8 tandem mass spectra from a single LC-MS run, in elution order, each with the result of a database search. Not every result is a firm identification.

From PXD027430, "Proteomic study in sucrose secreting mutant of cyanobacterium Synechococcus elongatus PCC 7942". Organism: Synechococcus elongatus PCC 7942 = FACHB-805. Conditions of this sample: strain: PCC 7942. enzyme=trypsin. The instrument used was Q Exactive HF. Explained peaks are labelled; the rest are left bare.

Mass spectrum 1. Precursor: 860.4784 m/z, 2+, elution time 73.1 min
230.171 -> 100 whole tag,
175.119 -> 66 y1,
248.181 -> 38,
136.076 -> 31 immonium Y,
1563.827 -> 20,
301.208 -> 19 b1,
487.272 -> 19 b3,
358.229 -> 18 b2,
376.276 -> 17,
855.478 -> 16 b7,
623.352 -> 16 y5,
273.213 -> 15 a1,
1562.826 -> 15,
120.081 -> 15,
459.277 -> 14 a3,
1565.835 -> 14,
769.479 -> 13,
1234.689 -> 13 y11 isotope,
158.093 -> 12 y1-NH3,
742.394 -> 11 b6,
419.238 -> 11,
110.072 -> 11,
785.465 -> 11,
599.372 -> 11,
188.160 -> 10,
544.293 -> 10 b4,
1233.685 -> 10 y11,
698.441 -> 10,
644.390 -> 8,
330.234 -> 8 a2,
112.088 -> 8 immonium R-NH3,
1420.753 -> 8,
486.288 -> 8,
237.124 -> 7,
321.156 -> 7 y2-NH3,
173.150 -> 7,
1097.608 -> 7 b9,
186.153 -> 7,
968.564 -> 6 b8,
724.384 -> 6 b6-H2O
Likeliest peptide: (+229.16)-AGEGPTLIEALTYR
Certainty: very strong
Monoisotopic mass: 1718.9406 Da | Bonds covered: 9 of 13 | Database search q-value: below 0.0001 | Taxon: Synechococcus elongatus

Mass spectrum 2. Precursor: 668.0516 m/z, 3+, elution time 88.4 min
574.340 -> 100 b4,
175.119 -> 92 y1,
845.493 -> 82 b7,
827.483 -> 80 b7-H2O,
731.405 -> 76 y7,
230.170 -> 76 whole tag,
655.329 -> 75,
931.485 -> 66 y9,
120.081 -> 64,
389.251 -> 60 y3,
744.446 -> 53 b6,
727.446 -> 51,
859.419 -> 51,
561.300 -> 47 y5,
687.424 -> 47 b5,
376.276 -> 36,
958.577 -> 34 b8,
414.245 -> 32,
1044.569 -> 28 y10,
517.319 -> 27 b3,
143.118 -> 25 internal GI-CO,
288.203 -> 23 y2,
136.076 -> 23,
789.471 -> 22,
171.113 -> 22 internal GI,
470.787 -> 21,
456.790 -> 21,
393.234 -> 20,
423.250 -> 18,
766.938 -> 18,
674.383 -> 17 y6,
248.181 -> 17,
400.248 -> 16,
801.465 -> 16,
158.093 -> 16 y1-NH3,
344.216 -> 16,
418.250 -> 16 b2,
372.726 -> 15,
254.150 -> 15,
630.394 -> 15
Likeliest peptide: (+229.16)-STVGIGTLLAEGIGDTIR
Certainty: very strong
Monoisotopic mass: 2001.1309 Da | Bonds covered: 14 of 17 | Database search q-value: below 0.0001 | Taxon: Synechococcus elongatus

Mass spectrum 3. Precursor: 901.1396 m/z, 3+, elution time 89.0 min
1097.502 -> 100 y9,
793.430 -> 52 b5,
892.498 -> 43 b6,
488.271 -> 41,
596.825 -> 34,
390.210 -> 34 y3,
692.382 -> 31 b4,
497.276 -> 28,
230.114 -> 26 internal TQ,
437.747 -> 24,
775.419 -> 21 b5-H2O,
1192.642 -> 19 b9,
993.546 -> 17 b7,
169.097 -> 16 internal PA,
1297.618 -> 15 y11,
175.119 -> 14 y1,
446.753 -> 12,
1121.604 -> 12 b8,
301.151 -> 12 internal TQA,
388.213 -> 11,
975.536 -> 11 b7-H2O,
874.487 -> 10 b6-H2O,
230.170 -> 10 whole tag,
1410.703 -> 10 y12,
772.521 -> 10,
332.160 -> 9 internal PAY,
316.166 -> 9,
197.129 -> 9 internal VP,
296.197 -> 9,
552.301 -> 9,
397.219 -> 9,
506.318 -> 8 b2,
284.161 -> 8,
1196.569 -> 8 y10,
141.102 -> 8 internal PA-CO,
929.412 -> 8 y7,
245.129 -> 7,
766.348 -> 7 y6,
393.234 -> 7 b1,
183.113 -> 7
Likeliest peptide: (+229.16)-YLGETVTQAVITVPAYFNDSQR
Certainty: very strong
Monoisotopic mass: 2700.3962 Da | Bonds covered: 16 of 21 | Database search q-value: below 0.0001 | Taxon: Synechococcus elongatus

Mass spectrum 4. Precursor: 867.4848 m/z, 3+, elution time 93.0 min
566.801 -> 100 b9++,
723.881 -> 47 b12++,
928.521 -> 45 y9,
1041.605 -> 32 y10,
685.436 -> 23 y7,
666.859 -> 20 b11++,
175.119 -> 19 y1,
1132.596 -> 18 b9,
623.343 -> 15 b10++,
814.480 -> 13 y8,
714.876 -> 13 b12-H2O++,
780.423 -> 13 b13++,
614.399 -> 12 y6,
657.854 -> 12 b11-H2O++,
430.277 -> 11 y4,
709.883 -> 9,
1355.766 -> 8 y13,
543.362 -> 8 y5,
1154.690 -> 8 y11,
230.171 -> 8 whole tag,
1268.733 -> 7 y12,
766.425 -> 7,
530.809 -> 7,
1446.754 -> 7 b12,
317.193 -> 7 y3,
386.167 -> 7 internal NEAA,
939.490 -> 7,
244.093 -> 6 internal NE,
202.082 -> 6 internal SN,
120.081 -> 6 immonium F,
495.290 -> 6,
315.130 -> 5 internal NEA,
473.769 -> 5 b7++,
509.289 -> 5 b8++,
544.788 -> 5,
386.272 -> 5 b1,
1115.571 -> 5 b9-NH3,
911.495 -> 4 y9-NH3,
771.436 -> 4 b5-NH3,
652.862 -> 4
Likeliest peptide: (+229.16)-RTPGFTGADLSNLLNEAAILAAR
Certainty: very strong
Monoisotopic mass: 2599.4285 Da | Bonds covered: 16 of 22 | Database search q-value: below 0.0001 | Taxon: Synechococcus elongatus

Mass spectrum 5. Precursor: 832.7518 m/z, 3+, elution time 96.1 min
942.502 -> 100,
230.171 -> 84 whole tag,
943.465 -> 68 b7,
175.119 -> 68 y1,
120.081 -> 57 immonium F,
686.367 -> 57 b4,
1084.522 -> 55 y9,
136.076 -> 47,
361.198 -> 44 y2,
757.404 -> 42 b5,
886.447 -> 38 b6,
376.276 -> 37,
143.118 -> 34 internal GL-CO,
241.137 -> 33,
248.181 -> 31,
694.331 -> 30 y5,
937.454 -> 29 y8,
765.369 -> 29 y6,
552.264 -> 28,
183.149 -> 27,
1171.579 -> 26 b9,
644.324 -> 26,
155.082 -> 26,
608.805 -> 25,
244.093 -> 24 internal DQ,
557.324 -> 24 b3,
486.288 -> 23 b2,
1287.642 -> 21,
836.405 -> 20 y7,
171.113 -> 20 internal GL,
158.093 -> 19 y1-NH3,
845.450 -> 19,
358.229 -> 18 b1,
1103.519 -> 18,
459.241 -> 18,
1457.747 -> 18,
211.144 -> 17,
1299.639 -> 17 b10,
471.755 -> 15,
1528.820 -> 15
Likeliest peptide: (+229.16)-QQAEAEGLDQIFTAAGFEWR
Certainty: very strong
Monoisotopic mass: 2495.2284 Da | Bonds covered: 16 of 19 | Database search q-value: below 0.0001 | Taxon: Synechococcus elongatus

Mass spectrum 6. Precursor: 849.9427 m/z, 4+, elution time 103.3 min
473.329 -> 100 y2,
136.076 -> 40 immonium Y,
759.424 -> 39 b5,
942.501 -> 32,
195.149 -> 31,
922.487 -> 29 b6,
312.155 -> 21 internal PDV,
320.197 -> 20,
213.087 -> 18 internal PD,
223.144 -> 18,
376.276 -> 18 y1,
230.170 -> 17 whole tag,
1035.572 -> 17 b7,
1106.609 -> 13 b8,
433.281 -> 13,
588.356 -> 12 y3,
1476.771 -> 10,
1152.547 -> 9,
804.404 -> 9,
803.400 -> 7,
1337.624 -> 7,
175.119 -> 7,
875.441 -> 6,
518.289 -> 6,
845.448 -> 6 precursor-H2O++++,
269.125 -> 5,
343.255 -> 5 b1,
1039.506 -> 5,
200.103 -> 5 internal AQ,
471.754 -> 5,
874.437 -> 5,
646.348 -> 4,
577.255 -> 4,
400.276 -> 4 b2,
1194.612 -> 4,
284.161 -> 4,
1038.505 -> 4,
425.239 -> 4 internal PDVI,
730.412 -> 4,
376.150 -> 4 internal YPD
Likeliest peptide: (+229.16)-LGPFDYLAQGTLYPDVIESADTNVDPK(+229.16)
Certainty: strong
Monoisotopic mass: 3395.7542 Da | Bonds covered: 9 of 26 | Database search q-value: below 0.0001

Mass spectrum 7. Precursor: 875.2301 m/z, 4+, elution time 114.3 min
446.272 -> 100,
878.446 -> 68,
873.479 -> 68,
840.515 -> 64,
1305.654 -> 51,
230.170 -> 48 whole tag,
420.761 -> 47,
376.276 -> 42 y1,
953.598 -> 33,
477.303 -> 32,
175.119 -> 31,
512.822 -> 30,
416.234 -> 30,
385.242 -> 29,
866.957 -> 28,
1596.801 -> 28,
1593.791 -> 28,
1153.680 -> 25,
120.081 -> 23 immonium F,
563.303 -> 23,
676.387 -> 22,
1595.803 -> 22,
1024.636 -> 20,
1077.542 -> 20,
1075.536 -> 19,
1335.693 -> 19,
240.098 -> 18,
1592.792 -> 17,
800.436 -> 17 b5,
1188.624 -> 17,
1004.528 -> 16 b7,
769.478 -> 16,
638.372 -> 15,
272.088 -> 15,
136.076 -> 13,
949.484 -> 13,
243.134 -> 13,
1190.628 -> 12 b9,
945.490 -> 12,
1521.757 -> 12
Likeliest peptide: (+229.16)-QIEEAFGVSAAAPVGGVVVAAAAGAAAEAVEEK(+229.16)
Certainty: weak
Likely co-fragmented peptide: (+229.16)-GEFLSDAQLDALSR, 2+, precursor 875.96. Ions: y1 175.12, b2 416.23, y4 446.27, b3 563.30, b4 676.39, y8 873.48, b6 878.45, b7 949.48, y10 1075.54, b8 1077.54, y11 1188.62, b10 1305.65, y12 1335.69

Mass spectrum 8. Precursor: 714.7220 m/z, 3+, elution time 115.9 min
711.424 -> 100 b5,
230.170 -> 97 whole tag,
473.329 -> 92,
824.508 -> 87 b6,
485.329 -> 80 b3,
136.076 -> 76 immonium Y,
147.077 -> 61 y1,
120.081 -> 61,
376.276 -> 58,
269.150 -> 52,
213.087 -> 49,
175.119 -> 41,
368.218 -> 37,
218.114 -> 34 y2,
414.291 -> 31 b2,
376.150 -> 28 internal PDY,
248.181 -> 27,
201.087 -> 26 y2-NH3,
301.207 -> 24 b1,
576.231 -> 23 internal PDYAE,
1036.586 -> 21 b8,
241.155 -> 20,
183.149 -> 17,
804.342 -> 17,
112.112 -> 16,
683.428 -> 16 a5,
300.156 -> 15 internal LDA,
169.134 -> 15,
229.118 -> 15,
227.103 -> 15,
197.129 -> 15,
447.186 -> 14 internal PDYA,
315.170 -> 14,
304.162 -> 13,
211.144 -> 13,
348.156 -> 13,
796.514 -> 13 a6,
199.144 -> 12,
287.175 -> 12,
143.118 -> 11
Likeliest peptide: (+229.16)-AIAPELPDYAELDAILAQ
Certainty: strong
Monoisotopic mass: 2141.1459 Da | Bonds covered: 8 of 17 | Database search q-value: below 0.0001